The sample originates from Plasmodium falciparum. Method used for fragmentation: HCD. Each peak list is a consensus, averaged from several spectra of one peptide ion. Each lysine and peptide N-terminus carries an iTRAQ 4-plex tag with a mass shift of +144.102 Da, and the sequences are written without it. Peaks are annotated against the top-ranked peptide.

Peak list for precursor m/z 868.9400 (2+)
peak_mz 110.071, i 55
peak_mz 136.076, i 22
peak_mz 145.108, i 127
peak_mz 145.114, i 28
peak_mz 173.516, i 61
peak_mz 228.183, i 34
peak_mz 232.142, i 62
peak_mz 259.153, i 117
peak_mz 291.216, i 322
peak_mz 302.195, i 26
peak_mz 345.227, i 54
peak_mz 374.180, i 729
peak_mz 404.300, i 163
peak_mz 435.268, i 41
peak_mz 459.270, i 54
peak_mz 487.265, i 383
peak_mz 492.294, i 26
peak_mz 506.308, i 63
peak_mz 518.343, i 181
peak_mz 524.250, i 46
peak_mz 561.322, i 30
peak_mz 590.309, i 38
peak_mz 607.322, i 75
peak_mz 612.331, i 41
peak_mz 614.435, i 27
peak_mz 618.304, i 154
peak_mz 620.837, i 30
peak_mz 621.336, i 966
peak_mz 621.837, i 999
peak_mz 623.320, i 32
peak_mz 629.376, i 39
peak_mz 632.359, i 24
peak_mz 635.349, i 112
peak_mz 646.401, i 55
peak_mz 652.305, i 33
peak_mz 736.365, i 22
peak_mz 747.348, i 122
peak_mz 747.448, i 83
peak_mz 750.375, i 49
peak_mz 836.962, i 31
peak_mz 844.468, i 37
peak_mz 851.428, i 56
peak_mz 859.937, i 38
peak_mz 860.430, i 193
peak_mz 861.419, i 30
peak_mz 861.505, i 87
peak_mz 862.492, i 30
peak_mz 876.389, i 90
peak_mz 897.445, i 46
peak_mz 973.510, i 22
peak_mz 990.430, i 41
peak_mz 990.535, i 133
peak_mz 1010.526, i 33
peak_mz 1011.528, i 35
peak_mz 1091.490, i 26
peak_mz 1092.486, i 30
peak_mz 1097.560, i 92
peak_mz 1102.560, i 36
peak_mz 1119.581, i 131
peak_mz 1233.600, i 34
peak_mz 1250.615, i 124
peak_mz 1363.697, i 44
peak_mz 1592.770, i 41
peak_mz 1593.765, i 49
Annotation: 374.180: b2+ | 487.265: b3+ | 291.216: y1+ | 860.430: prec-NH3++ | 518.343: y3+ | 404.300: y2+ | 618.304: b4+ | 990.535: y7+ | 1119.581: y8+ | 145.108: intact tag | 1250.615: y9+ | 747.348: b5+ | 259.153: b1+ | 876.389: b6+ | 747.448: y5+ | 646.401: y4+ | 459.270: a3+ | 1363.697: y10+ | 990.430: b7+ | 629.376: y4-NH3+ | 859.937: prec-H2O++ | 590.309: a4+ | 844.468: y6-NH3+ | 1102.560: y8-NH3+ | 1233.600: y9-NH3+ | 1092.486: b8+ M+1 | 1091.490: b8+ | 973.510: y7-NH3+
Proposed peptides:
1) NDIMEENTQNLK	0.99
Calculated monoisotopic mass: 1735.8654 Da
Explained intensity: 50%
Backbone bonds with an ion: 11 of 11